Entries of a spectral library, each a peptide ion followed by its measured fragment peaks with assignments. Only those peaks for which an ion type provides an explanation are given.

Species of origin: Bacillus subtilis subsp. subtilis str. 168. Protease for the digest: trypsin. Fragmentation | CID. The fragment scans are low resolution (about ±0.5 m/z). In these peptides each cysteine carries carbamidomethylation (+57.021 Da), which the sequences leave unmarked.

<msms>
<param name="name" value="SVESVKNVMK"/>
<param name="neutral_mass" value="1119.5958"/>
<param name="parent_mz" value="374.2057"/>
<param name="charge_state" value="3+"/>
<mz_values>159.05 187.13 458.92 467.89 517.44</mz_values>
<intensity_values>17 7 23 100 7</intensity_values>
<assignment>"a2" "b2" "y8-18^2+" "y8^2+" "y9^2+"</assignment>
</msms>
Estimated confidence: 0.98

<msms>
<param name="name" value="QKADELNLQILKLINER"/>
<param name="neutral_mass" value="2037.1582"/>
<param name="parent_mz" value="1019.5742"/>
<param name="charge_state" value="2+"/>
<mz_values>418.33 426.30 531.34 644.44 645.49 772.69 773.70 782.54 798.76 856.40 885.68 886.68 891.50 894.81 895.64 955.86 998.82 999.79 1010.99 1126.96 1127.88 1136.76 1239.94 1240.99 1266.81 1353.90 1355.02 1377.96 1379.02 1395.06 1467.18 1468.08 1490.90 1492.05 1596.11 1597.21 1604.16 1605.15 1621.13 1847.28 1848.19</mz_values>
<intensity_values>8 7 17 41 12 30 6 8 55 8 44 19 16 6 7 7 25 14 100 34 18 14 19 12 10 26 23 15 8 11 13 10 17 8 26 21 13 7 8 14 13</intensity_values>
<assignment>"y3" "b4-17" "y4" "y5" "y5 iso1" "y6" "y6 iso1" "b7-17" "y13^2+" "y14^2+" "y7" "y7 iso1" "y15^2+" "b8-18" "b8-17" "y16^2+" "y8" "y8 iso1" "precursor-18^2+" "y9" "y9 iso1" "b10-17" "y10" "y10 iso1" "b11" "y11" "y11 iso1" "b12-17" "b12-17 iso1" "b12" "y12" "y12 iso1" "b13-17" "b13-17 iso1" "y13" "y13 iso1" "b14-17" "b14-17 iso1" "b14" "b16-17" "b16-17 iso1"</assignment>
</msms>
Estimated confidence: 0.99

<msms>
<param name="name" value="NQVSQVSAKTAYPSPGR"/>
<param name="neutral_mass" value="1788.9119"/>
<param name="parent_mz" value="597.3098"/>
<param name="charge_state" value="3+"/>
<mz_values>226.10 243.10 342.28 471.78 513.33 514.36 549.02 557.85 617.52 630.60 639.35 656.50 676.37 677.52 725.14 747.53 774.64 814.54 1114.67</mz_values>
<intensity_values>4 8 6 3 44 8 14 5 3 9 10 3 20 4 58 4 100 2 3</intensity_values>
<assignment>"b2-17" "b2" "b3" "b9^2+" "y5" "y5 iso1" "b11-18^2+" "b11^2+" "y12^2+" "b12-18^2+" "b12^2+ or b6-17" "b6" "y6" "y6 iso1" "y14^2+" "y7" "y15^2+" "b8" "b11"</assignment>
</msms>
Estimated confidence: 0.99